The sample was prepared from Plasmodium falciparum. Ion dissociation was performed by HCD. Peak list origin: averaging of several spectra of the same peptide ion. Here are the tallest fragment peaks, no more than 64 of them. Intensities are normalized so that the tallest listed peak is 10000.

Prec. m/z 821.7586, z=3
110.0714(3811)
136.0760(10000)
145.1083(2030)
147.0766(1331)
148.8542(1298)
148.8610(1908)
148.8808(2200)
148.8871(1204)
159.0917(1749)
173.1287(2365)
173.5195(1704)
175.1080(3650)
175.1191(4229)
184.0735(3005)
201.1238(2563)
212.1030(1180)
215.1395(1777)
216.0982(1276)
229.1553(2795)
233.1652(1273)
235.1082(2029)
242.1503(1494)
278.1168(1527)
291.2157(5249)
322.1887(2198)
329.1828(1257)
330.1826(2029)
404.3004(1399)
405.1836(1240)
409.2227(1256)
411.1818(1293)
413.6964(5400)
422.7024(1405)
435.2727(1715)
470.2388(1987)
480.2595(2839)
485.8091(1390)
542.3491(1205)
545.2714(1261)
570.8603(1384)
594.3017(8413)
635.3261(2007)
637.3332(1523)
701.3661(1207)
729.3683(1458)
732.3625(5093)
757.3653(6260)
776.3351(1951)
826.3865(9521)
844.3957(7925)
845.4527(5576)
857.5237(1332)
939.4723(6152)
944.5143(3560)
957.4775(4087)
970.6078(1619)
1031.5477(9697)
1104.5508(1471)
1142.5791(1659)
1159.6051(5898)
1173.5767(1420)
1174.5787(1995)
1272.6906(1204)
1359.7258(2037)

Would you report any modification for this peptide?
Yes, the peptide carries an iTRAQ 4-plex tag on the N-terminus and carbamidomethylation on C15.

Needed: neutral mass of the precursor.
The calculation (m/z − 1.00728) × 3 returns 2462.254 Da.

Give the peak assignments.
immonium H 110.0714
immonium Y 136.0760
whole tag 145.1083
int. SI-CO 173.1287
y1 175.1191
int. SI 201.1238
int. QS 216.0982
int. YA 235.1082
int. LQ 242.1503
int. NY 278.1168
y2 322.1887
int. SLQ 329.1828
b2 409.2227
int. IC[Carbamidomethyl]H 411.1818
y3 435.2727
b3 480.2595
b4 594.3017
a5 729.3683
y5 732.3625
b5 757.3653
b6-H2O 826.3865
b6 844.3957
y6 845.4527
b7-H2O 939.4723
y7 944.5143
b7 957.4775
y8 1031.5477
b8 1104.5508
y9-NH3 1142.5791
y9 1159.6051
b9-H2O 1173.5767
b9-H2O isotope 1174.5787
y10 1272.6906
y11 1359.7258

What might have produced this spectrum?
[iTRAQ4plex]-TYANYSIFSLQSVIC[Carbamidomethyl]HIFR [99%]

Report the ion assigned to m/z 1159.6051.
That peak, m/z 1159.6051, is y9: the last 9 residues (QSVICHIFR), charge 1+.